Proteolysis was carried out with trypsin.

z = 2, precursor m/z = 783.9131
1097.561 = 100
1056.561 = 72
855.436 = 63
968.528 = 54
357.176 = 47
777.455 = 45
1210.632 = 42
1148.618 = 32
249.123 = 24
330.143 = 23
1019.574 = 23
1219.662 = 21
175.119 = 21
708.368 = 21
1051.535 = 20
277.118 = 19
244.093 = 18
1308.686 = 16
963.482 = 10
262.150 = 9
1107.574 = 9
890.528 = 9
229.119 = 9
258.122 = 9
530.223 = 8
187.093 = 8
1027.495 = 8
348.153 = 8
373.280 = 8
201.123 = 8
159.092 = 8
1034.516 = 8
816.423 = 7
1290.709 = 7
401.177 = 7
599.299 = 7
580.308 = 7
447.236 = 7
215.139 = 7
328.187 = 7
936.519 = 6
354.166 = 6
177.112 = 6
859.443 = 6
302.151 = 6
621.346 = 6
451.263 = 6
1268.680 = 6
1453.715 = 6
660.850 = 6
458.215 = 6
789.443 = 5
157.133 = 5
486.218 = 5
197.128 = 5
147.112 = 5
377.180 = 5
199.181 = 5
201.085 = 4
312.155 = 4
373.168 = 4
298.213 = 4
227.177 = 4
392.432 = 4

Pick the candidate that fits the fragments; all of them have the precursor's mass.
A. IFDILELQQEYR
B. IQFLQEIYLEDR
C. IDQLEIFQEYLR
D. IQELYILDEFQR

Choose C, IDQLEIFQEYLR. Match counts for b and y ions: 2 for A, 3 for B, 13 for C and 2 for D.

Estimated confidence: 99%
Peak labels: y8 (1097.56), y6 (855.44), y7 (968.53), b3 (357.18), y9 (1210.63), y1 (175.12), y5 (708.37), internal DQ (244.09), b2 (229.12), a2 (201.12), b5 (599.30), y4 (580.31), b7 (859.44), y3 (451.26), y11 (1453.72), y10-H2O 2+ (660.85), internal DQLE (486.22)
Looks chimeric with: EFAAEEISSMVLIK (2+), giving y1 (147.11), b2 (277.12), b3 (348.15), y3 (373.28), y7 (777.46), y9 (1019.57), y10 (1148.62), y11 (1219.66)